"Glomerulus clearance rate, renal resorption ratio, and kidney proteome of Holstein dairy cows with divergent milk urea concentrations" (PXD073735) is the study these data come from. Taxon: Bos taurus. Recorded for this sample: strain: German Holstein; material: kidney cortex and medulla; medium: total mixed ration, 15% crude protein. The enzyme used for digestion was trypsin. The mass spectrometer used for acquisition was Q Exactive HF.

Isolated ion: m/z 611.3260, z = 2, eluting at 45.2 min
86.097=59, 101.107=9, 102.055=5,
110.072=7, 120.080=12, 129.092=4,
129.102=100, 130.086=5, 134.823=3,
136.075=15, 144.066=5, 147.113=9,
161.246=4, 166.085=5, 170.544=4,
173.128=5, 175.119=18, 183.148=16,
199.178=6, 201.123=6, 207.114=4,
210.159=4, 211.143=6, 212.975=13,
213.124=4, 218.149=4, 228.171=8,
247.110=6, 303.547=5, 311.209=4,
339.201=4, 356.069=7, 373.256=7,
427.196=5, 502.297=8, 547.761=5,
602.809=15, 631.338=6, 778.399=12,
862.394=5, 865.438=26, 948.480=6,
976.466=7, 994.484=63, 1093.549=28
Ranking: {"KVESFEEVVR": "very strong"}
Intensity explained: 43%
Backbone bonds with an ion: 8 of 9
Protein: D-amino acid oxidase (DAO, A0AAA9TVT1)
Protein positions: 178-187
Observed mass: 1220.637 Da
Specificity: one end was not made by the enzyme
Order taken from the database: none
Ions assigned:
175.119  y1
373.256  y3
502.297  y4
631.338  y5
778.399  y6
865.438  y7
994.484  y8
1093.549  y9
228.171  b2
976.466  y8-H2O
210.159  b2-H2O
211.143  b2-NH3
339.201  b3-H2O
101.107  a1
602.809  parent-NH3++
102.055  Imm-E
120.080  Imm-F